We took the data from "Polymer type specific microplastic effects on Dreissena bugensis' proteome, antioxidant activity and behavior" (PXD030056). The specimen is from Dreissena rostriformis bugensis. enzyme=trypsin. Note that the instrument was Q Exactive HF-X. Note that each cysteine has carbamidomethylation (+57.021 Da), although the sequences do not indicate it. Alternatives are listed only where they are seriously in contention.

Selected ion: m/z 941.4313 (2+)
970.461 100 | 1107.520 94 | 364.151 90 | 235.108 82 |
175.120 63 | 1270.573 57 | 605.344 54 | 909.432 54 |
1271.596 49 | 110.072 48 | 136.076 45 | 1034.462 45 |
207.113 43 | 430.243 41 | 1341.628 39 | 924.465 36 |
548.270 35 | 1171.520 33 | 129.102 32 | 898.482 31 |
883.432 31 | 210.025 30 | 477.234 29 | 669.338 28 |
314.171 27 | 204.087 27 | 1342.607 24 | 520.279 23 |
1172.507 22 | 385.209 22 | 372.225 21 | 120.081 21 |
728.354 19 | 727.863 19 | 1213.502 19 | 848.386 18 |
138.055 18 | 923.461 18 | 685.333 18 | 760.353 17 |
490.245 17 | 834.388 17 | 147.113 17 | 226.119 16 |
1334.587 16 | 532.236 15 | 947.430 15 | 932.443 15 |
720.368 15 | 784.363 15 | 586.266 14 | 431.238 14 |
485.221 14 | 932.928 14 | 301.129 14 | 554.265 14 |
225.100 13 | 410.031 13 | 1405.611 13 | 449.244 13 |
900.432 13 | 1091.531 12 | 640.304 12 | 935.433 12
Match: YAELAYHSYDAIYM[+15.9949]R [99%]
Mods: oxidation on M14
Molecular formula: C86H120N20O26S
Theoretical neutral mass: 1880.8403 Da
Precursor error: +4.1 ppm
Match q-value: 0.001
Source protein: Uncharacterized protein (DPMN_088270, A0A9D4KTT1)
Observed mass: 1880.848 Da
Peptide ends: one end was not made by the enzyme
Order not shown by the fragments: Y1-A2, A11-I12, Y13-M14
Peak identities: 110.072 = Imm-H | 136.076 = Imm-Y | 175.120 = y1 | 207.113 = a2 | 235.108 = b2 | 314.171 = internal-AEL | 364.151 = b3 | 385.209 = internal-AELA | 477.234 = b4 | 485.221 = y3 | 520.279 = a5 | 548.270 = b5 | 554.265 = y9-CH4SO++ | 586.266 = y9++ | 605.344 = y5-CH4SO | 669.338 = y5 | 720.368 = y6-CH4SO | 784.363 = y6 | 848.386 = b7 | 883.432 = y7-CH4SO | 909.432 = parent-CH4SO++ | 932.928 = parent-NH3++ | 935.433 = b8 | 947.430 = y7 | 970.461 = y8-CH4SO | 1034.462 = y8 | 1107.520 = y9-CH4SO | 1171.520 = y9 | 1213.502 = b10 | 1334.587 = y10 | 1341.628 = y11-CH4SO | 1405.611 = y11